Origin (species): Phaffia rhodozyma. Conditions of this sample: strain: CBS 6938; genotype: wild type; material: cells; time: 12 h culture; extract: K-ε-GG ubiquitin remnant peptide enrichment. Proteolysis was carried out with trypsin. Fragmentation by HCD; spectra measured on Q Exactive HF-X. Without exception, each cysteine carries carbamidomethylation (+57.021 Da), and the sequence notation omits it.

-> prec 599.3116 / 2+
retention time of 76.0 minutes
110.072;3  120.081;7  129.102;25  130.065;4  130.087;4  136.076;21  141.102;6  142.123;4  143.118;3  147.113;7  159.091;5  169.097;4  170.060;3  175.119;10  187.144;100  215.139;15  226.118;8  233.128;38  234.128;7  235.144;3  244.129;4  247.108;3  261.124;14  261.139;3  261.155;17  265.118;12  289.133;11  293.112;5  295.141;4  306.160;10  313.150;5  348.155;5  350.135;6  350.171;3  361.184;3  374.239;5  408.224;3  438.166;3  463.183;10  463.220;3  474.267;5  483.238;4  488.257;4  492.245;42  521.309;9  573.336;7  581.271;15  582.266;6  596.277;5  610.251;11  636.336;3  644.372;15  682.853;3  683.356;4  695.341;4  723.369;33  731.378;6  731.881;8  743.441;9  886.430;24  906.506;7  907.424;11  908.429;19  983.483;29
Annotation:
y1	147.11
y2	261.16
y3	374.24
y4	521.31
y5	636.34
y6	723.37
y7	886.43
y8	983.48
y8 2+	492.25
b2	215.14
y1-H2O	129.10
y1-NH3	130.09
y2-NH3	244.13
y8-H2O 2+	483.24
a2	187.14
int(PY-CO)	233.13
int(PY)	261.12
int(PYS)	348.16
int(SDF)	350.14
int(PYSD)	463.18
int(SDFI)	463.22
int(PYSDF)	610.25
imm(F)	120.08
imm(Y)	136.08
Match: TIPYSDFINK (99%)
Formula: C56H84N12O17; Precursor mass error: +0.8 ppm; Backbone bonds with an ion: 8 of 9; Source protein: DNA topoisomerase 2 (A0A0F7SSL3); Protein positions: 765-774; Protein's organism: Phaffia rhodozyma; Residues the ladder does not order: T1-I2